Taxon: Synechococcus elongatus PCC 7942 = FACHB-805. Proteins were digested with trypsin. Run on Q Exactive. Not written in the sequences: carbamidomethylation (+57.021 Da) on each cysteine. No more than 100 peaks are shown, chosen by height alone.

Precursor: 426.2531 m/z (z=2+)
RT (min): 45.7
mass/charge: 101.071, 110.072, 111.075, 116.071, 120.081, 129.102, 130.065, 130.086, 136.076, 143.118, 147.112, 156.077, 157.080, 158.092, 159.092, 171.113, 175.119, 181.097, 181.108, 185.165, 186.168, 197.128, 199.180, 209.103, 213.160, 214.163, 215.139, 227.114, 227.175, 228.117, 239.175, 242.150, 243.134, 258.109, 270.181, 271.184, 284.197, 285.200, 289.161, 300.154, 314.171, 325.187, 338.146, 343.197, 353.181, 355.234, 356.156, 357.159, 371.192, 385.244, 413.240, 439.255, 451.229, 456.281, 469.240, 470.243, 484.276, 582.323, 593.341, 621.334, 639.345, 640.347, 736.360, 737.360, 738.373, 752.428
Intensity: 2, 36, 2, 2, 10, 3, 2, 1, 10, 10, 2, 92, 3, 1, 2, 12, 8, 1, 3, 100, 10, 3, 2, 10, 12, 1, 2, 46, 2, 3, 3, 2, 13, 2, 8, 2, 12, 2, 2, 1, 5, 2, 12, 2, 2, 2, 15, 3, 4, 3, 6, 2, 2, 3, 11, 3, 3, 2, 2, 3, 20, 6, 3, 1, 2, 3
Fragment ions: 156.08 [y(1)], 227.11 [y(2)], 356.16 [y(3)], 469.24 [y(4)], 582.32 [y(5)], 639.35 [y(6)], 752.43 [y(7)], 213.16 [b(2)], 270.18 [b(3)], 209.10 [y(2)-H2O], 338.15 [y(3)-H2O], 451.23 [y(4)-H2O], 621.33 [y(6)-H2O], 185.17 [a(2)], 143.12 [int. IG-CO], 171.11 [int. IG], 199.18 [int. LL-CO], 215.14 [int. LE-CO], 227.18 [int. LL], 243.13 [int. LE], 284.20 [int. IGL], 314.17 [int. LEA], 413.24 [int. GLLE], 110.07 [imm(H)], 111.08 [imm(H) 13C], 157.08 [y(1) 13C], 186.17 [a(2) 13C], 214.16 [b(2) 13C], 228.12 [y(2) 13C], 271.18 [b(3) 13C], 285.20 [int. IGL 13C], 357.16 [y(3) 13C], 470.24 [y(4) 13C], 640.35 [y(6) 13C]
Candidate peptides:
- VIGLLEAH | very strong, 99%
Mods: none
Formula: C39H66N10O11
Calculated monoisotopic mass: 850.4913 Da
Mass error: +0.5 ppm
Intensity explained: 84%
Bond coverage: 7 of 7
Observed mass: 850.492 Da
Termini: one end was not made by the enzyme